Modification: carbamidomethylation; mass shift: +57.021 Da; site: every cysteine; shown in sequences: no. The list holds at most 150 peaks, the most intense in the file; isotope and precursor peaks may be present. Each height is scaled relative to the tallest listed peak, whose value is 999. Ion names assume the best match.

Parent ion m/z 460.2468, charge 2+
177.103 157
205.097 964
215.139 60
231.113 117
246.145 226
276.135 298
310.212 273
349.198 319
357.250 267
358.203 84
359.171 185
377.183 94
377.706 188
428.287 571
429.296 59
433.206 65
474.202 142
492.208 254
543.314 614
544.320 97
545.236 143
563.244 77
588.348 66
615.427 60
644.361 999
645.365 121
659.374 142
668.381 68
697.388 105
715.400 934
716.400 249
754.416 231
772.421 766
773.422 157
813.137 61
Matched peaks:
- a2, 177.103
- b2, 205.097
- b3, 276.135
- y7-H2O(2+), 349.198
- y3, 357.250
- y7(2+), 358.203
- b4-H2O, 359.171
- b4, 377.183
- y8-H2O(2+), 377.706
- y4, 428.287
- b5-H2O, 474.202
- b5, 492.208
- y5, 543.314
- y5 13C, 544.320
- b6-H2O, 545.236
- b6, 563.244
- y6, 644.361
- y6 13C, 645.365
- y7-H2O, 697.388
- y7, 715.400
- y7 13C, 716.400
- y8-H2O, 754.416
- y8, 772.421
- y8 13C, 773.422
Proposed sequence: FGATDAPLK
Match confidence: near certain, 99%
Modified residues: none | Formula: C42H66N10O13 | Theoretical neutral mass: 918.4811 Da | Precursor error: -2.2 ppm | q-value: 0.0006 | Specificity: one end was not made by the enzyme

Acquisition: The digesting enzyme was trypsin. Fragmentation was carried out by CID, with Orbitrap Fusion Lumos as the instrument.